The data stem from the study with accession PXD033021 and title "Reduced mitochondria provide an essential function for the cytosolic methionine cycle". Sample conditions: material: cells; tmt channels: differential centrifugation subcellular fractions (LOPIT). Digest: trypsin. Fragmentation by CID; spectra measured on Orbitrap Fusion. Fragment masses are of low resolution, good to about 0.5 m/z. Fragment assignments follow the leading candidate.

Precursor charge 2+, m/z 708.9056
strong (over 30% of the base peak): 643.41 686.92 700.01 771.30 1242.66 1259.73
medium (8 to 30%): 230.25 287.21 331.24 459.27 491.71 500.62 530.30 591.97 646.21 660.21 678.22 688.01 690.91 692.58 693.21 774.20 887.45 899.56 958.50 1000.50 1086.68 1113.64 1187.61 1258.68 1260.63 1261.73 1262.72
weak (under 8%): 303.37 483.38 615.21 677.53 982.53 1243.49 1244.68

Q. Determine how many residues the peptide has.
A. The peptide is 10 residues long.

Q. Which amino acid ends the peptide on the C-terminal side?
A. It is arginine (R).

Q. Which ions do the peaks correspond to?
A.
  287.21 y2-NH3
  303.37 a1
  331.24 b1
  459.27 b2
  530.30 b3
  643.41 b4
  646.21 y5
  700.01 parent-H2O++
  771.30 b5
  887.45 y7
  899.56 b6
  958.50 y8
  982.53 b7-H2O
  1000.50 b7
  1086.68 y9
  1113.64 b8
  1242.66 b9
  1243.49 b9 isotope

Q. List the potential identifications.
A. [TMT6plex]-TQALQQTIER (99%)

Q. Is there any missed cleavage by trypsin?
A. No, none.

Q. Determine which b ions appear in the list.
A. b1, b2, b3, b4, b5, b6, b7, b8 and b9.